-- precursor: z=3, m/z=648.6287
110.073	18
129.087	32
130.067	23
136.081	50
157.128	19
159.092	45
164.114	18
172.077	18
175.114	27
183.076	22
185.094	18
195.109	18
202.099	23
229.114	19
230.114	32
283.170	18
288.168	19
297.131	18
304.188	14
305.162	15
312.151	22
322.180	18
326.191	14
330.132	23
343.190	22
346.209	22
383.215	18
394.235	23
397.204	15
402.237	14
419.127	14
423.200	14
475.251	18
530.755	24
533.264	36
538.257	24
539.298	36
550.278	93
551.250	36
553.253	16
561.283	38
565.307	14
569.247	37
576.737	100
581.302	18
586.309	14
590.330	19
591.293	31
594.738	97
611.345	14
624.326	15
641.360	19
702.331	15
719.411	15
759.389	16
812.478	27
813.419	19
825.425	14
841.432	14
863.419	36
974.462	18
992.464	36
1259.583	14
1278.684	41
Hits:
- YTTAGGNTWENAQPMFR | strong
Chemical formula: C85H122N24O27S
Theoretical neutral mass: 1942.8632 Da
Backbone bonds with an ion: 4 of 16
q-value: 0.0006
Source protein: Amidophosphoribosyltransferase (purF, Q8NMI9)
Location: 93-109
Protein's organism: Corynebacterium glutamicum
Observed mass: 1942.864 Da
Residues the ladder does not order: Y1-G6, N7-W9, N11-Q13, P14-R17
Peak labels:
550.278 y4
159.092 imm W
551.250 b6
863.419 y7
533.264 y4-17
992.464 y8
974.462 y8-18
305.162 y2-17

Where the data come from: Species sampled: Corynebacterium glutamicum ATCC 13032. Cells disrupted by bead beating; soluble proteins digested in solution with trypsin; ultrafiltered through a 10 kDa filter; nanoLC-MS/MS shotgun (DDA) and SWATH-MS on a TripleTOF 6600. The proteins were cleaved with trypsin. Instrument | TripleTOF 6600.